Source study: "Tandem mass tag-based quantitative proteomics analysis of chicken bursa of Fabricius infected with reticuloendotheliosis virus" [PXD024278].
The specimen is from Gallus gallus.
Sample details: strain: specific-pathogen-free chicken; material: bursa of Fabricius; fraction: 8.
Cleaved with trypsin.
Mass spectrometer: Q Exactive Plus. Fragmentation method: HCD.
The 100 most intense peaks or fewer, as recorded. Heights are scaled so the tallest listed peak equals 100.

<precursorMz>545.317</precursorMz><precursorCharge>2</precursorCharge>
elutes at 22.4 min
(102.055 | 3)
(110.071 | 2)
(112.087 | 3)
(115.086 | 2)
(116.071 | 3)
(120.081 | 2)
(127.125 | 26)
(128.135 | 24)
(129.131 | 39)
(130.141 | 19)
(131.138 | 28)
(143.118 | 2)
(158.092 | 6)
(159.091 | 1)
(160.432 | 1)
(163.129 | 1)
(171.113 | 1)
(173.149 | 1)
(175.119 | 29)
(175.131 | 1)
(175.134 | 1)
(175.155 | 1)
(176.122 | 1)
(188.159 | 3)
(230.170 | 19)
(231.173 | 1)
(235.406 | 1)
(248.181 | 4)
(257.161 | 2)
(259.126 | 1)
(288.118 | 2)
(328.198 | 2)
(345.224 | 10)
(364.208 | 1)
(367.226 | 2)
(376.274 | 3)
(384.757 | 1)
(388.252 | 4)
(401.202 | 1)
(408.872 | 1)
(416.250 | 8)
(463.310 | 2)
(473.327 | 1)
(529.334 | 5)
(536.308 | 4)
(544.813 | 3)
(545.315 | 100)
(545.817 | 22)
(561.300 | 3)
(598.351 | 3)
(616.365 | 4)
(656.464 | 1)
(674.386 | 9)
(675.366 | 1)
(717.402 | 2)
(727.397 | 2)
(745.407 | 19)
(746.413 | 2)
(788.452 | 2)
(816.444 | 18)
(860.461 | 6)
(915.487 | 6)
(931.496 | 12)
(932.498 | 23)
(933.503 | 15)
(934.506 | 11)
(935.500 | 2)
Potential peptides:
- [TMT6plex]-WLSEAVR: near certain
Modifications: a TMT 6/10/11-plex tag on the N-terminus; Formula: C47[13C]4H81N12[15N]O13; Theoretical neutral mass: 1088.6181 Da; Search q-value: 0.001; Species: Gallus gallus; Neutral mass: 1088.619 Da; Order not fixed by the main ion series: none
Fragment matches:
E immonium 102.06
R-NH3 immonium 112.09
tag reporter 127.13
tag reporter 128.14
tag reporter 129.13
tag reporter 130.14
tag reporter 131.14
internal-AV-CO 143.12
y1-NH3 158.09
W immonium 159.09
internal-AV 171.11
y1 175.12
intact tag 230.17
intact tag 13C 231.17
y2-NH3 257.16
internal-SEA 288.12
y3-NH3 328.20
y3 345.22
a1 388.25
internal-LSEA 401.20
b1 416.25
b2 529.33
precursor-H2O++ 536.31
precursor++ 545.32
precursor++ 13C 545.82
y5 561.30
b3-H2O 598.35
b3 616.37
y6 674.39
b4-H2O 727.40
b4 745.41
b4 13C 746.41
a5 788.45
b5 816.44